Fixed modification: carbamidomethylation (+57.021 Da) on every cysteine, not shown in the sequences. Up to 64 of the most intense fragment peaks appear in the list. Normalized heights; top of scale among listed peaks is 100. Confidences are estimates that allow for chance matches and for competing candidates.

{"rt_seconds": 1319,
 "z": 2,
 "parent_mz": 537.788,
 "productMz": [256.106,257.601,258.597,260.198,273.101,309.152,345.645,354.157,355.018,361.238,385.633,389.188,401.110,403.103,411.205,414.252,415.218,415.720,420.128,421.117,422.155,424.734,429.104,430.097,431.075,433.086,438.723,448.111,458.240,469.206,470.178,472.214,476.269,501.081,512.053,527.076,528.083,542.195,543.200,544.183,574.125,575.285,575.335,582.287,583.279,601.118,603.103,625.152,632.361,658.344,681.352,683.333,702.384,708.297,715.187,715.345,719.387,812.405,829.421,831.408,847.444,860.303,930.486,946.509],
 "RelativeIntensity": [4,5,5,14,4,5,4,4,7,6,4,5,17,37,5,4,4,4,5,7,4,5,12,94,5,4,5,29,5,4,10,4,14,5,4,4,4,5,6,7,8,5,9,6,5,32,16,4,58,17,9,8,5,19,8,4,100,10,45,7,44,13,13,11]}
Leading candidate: GAVQSGVDLTK [99%]
Modified residues: none; Molecular formula: C45H79N13O17; Theoretical neutral mass: 1073.5717 Da; Matched intensity: 36%; Species: Bos taurus
Peak identities: 361.238 is y3, 415.218 is y8-18^2, 415.720 is y8-18^2 iso1, 476.269 is y4, 575.335 is y5, 582.287 is b7-17, 632.361 is y6, 719.387 is y7, 829.421 is y8-18, 847.444 is y8, 946.509 is y9

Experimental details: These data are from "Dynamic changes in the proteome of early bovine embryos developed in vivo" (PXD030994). Sample from Bos taurus. Recorded for this sample: strain: Holstein (donor dams); material: pooled embryos; setting: developed in vivo; time: blastocyst. Proteolytic enzyme: trypsin. Acquisition was done on timsTOF Pro.